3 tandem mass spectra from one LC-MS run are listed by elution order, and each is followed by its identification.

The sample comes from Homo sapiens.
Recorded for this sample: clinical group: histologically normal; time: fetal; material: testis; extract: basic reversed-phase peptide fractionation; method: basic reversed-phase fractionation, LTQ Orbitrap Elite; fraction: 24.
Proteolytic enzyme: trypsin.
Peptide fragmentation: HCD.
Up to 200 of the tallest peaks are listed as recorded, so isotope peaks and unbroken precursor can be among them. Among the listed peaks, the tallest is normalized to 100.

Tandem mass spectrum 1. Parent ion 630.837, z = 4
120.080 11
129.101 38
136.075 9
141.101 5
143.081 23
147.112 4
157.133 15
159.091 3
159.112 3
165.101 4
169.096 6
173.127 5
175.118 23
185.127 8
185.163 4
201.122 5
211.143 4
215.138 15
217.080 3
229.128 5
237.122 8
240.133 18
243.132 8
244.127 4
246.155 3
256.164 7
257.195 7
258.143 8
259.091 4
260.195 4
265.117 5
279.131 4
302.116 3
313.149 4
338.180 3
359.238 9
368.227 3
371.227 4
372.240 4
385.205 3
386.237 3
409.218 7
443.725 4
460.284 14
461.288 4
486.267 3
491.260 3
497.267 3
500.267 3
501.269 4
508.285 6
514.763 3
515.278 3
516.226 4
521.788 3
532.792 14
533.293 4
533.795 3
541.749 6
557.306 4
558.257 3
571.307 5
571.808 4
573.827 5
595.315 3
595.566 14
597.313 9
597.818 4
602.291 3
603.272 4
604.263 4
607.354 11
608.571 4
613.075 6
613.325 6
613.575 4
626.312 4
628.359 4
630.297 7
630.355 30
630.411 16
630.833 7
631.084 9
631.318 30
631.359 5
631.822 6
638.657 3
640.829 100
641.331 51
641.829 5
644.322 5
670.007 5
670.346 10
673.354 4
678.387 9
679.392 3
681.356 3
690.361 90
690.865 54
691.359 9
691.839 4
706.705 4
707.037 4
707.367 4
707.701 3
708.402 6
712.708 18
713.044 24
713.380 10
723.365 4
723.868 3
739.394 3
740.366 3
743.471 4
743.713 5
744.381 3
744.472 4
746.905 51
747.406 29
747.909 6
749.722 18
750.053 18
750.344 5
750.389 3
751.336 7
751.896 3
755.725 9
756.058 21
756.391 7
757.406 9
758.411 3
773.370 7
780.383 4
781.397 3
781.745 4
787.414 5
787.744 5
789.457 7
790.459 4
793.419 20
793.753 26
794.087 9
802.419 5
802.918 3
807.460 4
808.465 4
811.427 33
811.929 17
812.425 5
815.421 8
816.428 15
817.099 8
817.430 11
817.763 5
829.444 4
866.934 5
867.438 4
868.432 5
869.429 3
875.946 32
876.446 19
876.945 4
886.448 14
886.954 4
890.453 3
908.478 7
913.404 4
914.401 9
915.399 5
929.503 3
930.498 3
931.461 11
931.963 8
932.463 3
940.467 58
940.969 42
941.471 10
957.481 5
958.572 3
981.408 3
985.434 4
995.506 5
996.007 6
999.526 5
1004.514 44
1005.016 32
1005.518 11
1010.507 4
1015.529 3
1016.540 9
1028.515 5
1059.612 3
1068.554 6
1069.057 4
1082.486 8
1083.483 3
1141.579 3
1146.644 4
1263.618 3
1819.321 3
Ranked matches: {"AALEKKEEELVSERTEAFTIAR": 0.99}
Peak identities: y11^2 (640.829), y12^2 (690.361), y16^2 (940.467), y12^2 iso1 (690.865), y13^2 (746.905), y11^2 iso1 (641.331), y17^2 (1004.514), y16^2 iso1 (940.969), y14^2 (811.427), y17^2 iso1 (1005.016), y15^2 (875.946), y13^2 iso1 (747.406), y20^3 iso1 (793.753), y18^3 iso1 (713.044), b2 (143.081), y1 (175.118), y19^3 iso1 (756.058), y20^3 (793.419), y15^2 iso1 (876.446), internal EK-18 (240.133), y18^3 (712.708), y14^2 iso1 (811.929), internal AL-28 (157.133), internal TI (215.138), y4 (460.284), y9^2 (532.792), y21^3 iso1 (817.430), y5 (607.354), y16-18^2 (931.461), immonium F (120.080), y17^2 iso2 (1005.518), y17^3 iso1 (670.346), y16^2 iso2 (941.471), y18^3 iso2 (713.380), y19^3 (755.725), prec^4 iso1 (631.084), y6 (678.387), y10^2 (597.313), y3 (359.238), y20^3 iso2 (794.087), internal AL (185.127), internal LE (243.132), internal EK (258.143), y16-18^2 iso1 (931.963), y21^3 (817.099), y19^3 iso2 (756.391), prec^4 (630.833), internal KK (257.195), y8 (908.478), b3 (256.164), y17-18^2 iso1 (996.007), y13^2 iso2 (747.909), y21^4 (613.075), y18^2 (1068.554), y21^4 iso1 (613.325), y17-18^2 (995.506), y14^2 iso2 (812.425), b9 (1028.515), b10^2 (571.307), y14-18^2 (802.419), y21^3 iso2 (817.763), y17^3 (670.007), y2-17 (229.128), y15-18^2 (866.934), y11^2 iso2 (641.829), b17^2 (957.481), y15-18^2 iso1 (867.438), y9^2 iso1 (533.293), y18^2 iso1 (1069.057), internal KEEE (516.226), y15^2 iso2 (876.945), y21^4 iso2 (613.575), internal LEK (371.227), internal EE (259.091), y4 iso1 (461.288), y10^2 iso1 (597.818), b9-18 (1010.507), b10^2 iso1 (571.808), b4 (385.205), b9^2 (514.763), y20^4 (595.315), y12-18^2 (681.356), y6 iso1 (679.392), internal EKKE (515.278), internal SE (217.080), y14-18^2 iso1 (802.918), y11-17 (1263.618), internal EKK-18 (368.227), y16-18^2 iso2 (932.463), internal EKK (386.237), b17^3 (638.657), y9^2 iso2 (533.795), y2 (246.155)

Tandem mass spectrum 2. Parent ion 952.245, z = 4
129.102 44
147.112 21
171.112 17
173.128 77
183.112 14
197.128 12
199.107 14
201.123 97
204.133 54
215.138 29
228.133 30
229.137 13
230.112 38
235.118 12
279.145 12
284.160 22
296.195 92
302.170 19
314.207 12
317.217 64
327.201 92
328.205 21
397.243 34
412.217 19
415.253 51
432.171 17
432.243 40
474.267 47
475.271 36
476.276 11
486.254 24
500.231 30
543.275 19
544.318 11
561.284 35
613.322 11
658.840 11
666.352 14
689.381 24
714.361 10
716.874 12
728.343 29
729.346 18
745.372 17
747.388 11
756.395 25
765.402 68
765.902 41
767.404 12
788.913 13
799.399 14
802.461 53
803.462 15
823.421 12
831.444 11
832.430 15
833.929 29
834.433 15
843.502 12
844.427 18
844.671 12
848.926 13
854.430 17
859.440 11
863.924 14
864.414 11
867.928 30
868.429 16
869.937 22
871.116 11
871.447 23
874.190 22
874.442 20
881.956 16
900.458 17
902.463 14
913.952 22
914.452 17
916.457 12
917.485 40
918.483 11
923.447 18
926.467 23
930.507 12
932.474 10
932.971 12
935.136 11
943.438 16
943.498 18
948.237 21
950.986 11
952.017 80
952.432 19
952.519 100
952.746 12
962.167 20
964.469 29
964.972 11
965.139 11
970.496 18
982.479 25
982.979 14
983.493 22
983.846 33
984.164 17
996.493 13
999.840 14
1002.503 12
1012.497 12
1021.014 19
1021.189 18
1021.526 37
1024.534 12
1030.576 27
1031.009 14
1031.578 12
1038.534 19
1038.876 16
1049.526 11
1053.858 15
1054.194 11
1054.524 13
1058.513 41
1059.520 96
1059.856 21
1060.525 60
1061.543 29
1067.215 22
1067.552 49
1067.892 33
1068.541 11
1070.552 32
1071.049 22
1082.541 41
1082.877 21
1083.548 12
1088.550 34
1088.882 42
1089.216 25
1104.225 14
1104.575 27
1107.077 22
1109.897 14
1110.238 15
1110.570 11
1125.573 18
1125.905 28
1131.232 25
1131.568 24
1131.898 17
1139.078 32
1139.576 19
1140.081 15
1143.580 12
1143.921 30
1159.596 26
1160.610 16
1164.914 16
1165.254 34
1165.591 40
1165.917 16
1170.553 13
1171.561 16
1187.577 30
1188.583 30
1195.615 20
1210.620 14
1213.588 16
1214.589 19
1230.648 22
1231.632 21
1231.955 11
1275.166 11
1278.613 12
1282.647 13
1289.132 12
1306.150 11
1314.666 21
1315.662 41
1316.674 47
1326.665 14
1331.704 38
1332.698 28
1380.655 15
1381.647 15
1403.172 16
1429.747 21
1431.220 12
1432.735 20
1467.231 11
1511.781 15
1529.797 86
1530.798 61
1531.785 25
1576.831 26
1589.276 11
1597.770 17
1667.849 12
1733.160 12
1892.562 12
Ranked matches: {"LSLTQSDISHIGSM[Oxidation]RVEGIVHPTTAEIDLKEDIGK": 0.99}
Peak identities: b2 (201.123), b3-18 (296.195), y14 (1529.797), a2 (173.128), y14^2 (765.402), y3 (317.217), y14 iso1 (1530.798), y2 (204.133), y7 (802.461), b4 (415.253), y1-18 (129.102), y30^3 iso1 (1088.882), y14^2 iso1 (765.902), b10 (1082.541), b25-17^2 (1315.662), y8 (917.485), y4 (432.243), y32^3 iso2 (1165.591), y12 (1331.704), internal TQ (230.112), y28^3 iso1 (1021.526), y5 (561.284), y32^3 iso1 (1165.254), b4-18 (397.243), y30^3 (1088.550), b20^2 (1070.552), b21^2 (1139.078), internal PTTAE (500.231), b18^2 (964.469), b20-18^2 (1061.543), y15^2 (833.929), internal LT (215.138), b7-17 (728.343), y12 iso1 (1332.698), b31^3 iso1 (1125.905), y9 (1030.576), y10 (1159.596), y30^3 iso2 (1089.216), y31^3 (1131.232), y14-18^2 (756.395), internal DLKE (486.254), y6 (689.381), y31^3 iso1 (1131.568), b16^2 (871.447), internal SLT-18 (284.160), y11 (1230.648), b20^2 iso1 (1071.049), y1 (147.112), y34^3 (1231.632), y12-17 (1314.666), b11 (1195.615), y13 (1432.735), b19^2 (1021.014), y5-18 (543.275), b21^2 iso1 (1139.576), internal SLT (302.170), b31^3 (1125.573), y28^3 (1021.189), b7-17 iso1 (729.346), b7 (745.372), internal TQSD (432.171), y31^3 iso2 (1131.898), y8-17 (900.458), internal IG (171.112), y32^3 iso3 (1165.917), y32^3 (1164.914), y7 iso1 (803.462), y14-18 (1511.781), y15^2 iso1 (834.433), b21^2 iso2 (1140.081), internal PT (199.107), y12^2 (666.352), b2-18 (183.112), y9 iso1 (1031.578), y19-17^2 (1024.534), y26^2 (1431.220), b19-17^2 (1012.497), b3 (314.207), y13^2 (716.874), internal LT-18 (197.128), b10 iso1 (1083.548), internal HP (235.118), y24^2 (1306.150), b24^3 (859.440), b18^2 iso1 (964.972), y24^3 (871.116), y8 iso1 (918.483), b6-17 (613.322)

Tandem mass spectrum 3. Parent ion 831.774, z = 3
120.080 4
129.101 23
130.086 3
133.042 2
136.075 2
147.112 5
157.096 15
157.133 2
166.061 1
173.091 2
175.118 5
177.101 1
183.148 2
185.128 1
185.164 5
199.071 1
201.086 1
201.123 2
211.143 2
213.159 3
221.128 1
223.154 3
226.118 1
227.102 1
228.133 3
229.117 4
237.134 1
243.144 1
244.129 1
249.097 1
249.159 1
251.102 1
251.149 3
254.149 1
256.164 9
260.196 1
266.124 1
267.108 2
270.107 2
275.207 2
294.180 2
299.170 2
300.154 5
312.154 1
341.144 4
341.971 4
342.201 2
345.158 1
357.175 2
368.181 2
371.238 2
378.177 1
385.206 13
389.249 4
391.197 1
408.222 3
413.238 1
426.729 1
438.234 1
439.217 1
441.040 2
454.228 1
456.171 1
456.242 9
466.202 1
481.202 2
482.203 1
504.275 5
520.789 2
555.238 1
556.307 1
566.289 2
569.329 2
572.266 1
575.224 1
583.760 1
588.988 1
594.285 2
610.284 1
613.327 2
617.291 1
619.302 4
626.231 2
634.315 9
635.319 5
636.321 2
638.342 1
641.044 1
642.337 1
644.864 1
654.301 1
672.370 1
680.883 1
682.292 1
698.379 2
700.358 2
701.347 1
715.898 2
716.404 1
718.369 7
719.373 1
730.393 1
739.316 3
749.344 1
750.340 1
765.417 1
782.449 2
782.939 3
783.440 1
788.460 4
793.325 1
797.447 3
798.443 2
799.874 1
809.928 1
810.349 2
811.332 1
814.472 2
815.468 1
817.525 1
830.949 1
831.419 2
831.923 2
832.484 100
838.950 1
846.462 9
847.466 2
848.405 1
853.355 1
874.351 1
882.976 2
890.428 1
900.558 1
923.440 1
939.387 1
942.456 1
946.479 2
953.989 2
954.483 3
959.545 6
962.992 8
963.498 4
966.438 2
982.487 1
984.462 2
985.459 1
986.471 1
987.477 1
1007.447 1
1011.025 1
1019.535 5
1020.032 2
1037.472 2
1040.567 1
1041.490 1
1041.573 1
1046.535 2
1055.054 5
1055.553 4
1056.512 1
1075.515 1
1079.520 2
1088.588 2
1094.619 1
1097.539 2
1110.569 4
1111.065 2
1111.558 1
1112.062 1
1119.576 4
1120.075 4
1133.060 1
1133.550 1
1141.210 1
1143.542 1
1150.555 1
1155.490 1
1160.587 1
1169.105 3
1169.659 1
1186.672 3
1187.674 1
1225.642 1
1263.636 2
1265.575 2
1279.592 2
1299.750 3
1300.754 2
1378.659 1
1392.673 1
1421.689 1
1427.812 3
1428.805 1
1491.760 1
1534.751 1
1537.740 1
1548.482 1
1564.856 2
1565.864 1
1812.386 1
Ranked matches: {"[Carbamyl]-LVEALC[Carbamidomethyl]AEHQINLIKVDDNKK": 0.99}
Peak identities: a1 (129.101), b1 (157.096), b3 (385.206), b2 (256.164), b4 (456.242), y7 (846.462), y16^2 (962.992), y6 (718.369), y8 (959.545), y1 (147.112), internal VEA (300.154), y18^2 (1055.054), y4 (504.275), y17^2 (1019.535), y19^2 iso1 (1120.075), y3 (389.249), y5 (619.302), y19^2 (1119.576), y18^2 iso1 (1055.553), internal VE (229.117), y16^2 iso1 (963.498), y19-18^2 (1110.569), internal IN (228.133), y11 (1299.750), y16-17^2 (954.483), y12 (1427.812), y1-17 (130.086), y10 (1186.672), y13^2 (782.939), y20^2 (1169.105), b5 (569.329), y17^2 iso1 (1020.032), y7 iso1 (847.466), y19-18^2 iso1 (1111.065), internal EH (267.108), internal AL-28 (157.133), y3-18 (371.238), y18-17^2 (1046.535), y6-18 (700.358), y15^2 (882.976), y16-18^2 (953.989), immonium C(cam) (133.042), y2 (275.207), internal EA-28 (173.091), y11 iso1 (1300.754), internal VE-28 (201.123), y19-18^2 iso3 (1112.062), internal HQ (266.124), internal VEAL (413.238), y6 iso1 (719.373), b13 (1534.751), internal NK (243.144), y17-17^2 (1011.025), y4-17^2 (244.129), y19-18^2 iso2 (1111.558), y12 iso1 (1428.805), internal ALC[Carbamidomethyl] (345.158), y20-17^2 (1160.587), internal AEHQ (466.202), y14-17^2 (838.950), internal EH-18 (249.097), internal AL (185.128), y10 iso1 (1187.674), internal EA (201.086), y13^2 iso1 (783.440), y6-17 (701.347), b4-18 (438.234)